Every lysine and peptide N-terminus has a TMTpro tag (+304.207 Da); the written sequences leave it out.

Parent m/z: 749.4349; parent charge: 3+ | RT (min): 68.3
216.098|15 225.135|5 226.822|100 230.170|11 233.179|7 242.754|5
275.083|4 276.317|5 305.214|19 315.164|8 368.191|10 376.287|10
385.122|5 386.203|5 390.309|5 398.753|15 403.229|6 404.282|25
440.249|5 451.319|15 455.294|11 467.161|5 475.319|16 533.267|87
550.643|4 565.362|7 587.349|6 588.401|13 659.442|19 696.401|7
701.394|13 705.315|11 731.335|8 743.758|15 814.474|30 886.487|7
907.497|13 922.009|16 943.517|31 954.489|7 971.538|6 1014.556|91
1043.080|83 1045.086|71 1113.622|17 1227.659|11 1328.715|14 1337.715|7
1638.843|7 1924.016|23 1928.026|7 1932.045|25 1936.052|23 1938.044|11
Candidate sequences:
  VALAHLLNREEMNK [0.99]
Formula: C86[13C]14H170N24[15N]4O27S; Theoretical neutral mass: 2245.2862 Da; Intensity explained: 21%; Bond coverage: 10 of 13
Interpreted peaks:
305.214 intact tag
376.287 a1
398.753 b5(2+)
404.282 b1
451.319 y1
455.294 b6(2+)
475.319 b2
565.362 y2
588.401 b3
659.442 b4
696.401 y3
743.758 p-17(3+)
886.487 y12(2+)
922.009 y13(2+)
954.489 y5
1337.715 y8

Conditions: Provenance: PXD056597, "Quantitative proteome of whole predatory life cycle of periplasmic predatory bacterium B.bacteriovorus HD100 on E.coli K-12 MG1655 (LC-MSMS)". Origin (species): Bdellovibrio bacteriovorus HD100. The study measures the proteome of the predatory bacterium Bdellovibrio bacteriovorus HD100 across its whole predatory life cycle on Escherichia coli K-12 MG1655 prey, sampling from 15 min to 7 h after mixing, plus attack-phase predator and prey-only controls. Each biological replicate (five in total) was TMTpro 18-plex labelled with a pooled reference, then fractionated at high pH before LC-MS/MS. Sample conditions: strain: HD100 and K-12 MG1655; material: cell pellet; genotype: wild type; medium: Ca/HEPES buffer. Peptides were generated by digestion with trypsin. For these measurements the instrument was Orbitrap Fusion Lumos.